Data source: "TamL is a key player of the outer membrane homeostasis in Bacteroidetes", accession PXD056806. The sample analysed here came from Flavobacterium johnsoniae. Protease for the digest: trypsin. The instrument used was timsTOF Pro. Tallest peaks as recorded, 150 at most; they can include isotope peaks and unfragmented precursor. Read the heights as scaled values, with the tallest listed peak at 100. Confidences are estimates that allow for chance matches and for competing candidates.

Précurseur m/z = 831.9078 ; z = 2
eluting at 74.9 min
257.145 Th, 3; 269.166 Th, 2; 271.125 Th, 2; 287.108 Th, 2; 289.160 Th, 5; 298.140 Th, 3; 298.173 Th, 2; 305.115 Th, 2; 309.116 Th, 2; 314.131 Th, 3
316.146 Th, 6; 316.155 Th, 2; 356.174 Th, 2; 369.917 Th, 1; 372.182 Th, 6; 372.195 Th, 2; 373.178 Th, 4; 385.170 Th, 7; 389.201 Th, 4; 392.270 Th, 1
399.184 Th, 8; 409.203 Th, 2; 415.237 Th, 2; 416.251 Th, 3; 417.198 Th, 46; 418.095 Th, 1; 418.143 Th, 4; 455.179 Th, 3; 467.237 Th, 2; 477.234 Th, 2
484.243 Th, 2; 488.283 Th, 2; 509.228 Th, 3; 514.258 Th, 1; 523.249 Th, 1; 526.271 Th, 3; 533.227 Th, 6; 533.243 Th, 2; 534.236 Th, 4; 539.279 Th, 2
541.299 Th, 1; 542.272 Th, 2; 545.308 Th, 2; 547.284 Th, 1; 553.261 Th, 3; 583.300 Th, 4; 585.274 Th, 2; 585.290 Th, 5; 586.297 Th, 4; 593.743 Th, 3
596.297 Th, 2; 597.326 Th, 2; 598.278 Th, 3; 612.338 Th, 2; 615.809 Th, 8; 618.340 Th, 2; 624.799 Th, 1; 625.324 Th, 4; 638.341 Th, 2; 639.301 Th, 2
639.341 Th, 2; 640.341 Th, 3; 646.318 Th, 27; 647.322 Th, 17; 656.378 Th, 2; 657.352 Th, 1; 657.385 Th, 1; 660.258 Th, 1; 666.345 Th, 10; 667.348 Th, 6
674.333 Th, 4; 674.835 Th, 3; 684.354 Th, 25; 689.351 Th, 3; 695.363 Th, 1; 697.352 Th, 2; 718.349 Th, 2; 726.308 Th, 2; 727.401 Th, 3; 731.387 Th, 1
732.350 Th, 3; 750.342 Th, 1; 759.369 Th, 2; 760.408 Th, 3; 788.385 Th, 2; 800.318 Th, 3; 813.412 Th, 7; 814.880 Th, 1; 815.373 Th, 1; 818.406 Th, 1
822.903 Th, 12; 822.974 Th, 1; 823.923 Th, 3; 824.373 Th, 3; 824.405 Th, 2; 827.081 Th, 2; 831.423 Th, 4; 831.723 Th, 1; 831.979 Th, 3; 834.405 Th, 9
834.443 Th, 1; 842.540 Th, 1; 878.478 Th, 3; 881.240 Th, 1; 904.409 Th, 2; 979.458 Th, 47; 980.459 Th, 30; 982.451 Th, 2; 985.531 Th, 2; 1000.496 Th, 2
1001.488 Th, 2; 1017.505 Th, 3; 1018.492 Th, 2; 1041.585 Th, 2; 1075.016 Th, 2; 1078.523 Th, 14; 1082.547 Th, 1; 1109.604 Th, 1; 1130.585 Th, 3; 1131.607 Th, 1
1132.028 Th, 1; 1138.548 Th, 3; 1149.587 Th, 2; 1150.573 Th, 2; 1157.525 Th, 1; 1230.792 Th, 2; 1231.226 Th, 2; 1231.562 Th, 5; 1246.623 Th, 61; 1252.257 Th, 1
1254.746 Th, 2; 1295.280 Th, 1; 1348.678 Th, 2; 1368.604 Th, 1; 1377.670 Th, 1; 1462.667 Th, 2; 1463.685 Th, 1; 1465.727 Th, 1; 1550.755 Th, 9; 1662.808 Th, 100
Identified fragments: 289.16 y2, 298.14 b3-H2O, 314.13 internal DTP, 316.15 b3, 385.17 internal DTPA, 389.20 a4, 399.18 b4-H2O, 417.20 b4, 514.26 b5, 533.23 y4, 534.24 y4 13C, 585.29 b6, 646.32 y5, 647.32 y5 13C, 666.35 b7-H2O, 667.35 b7-H2O 13C, 674.33 y11²⁺, 674.84 y11²⁺ 13C, 684.35 b7, 813.41 b8-H2O, 815.37 y6-NH3, 822.90 p-H2O²⁺, 979.46 y7, 980.46 y7 13C, 1017.51 b9, 1078.52 y8, 1130.59 b10, 1149.59 y9, 1246.62 y10, 1462.67 y12, 1662.81 p
Plausible peptides:
* LSDTPAVFWLDENR (0.99)
PTMs: none | Formula: C75H111N19O24 | Calculated monoisotopic mass: 1661.8049 Da | Precursor mass error: -2.3 ppm | Backbone bonds with an ion: 9 of 13 | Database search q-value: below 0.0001 | Protein: Isocitrate dehydrogenase [NADP] (SAMN05444388_10679, A0A1M5PWD0) | Residues: 478-491 | Protein's organism: Flavobacterium johnsoniae | Order not fixed by the main ion series: L1-S2, F8-W9, D11-E12, N13-R14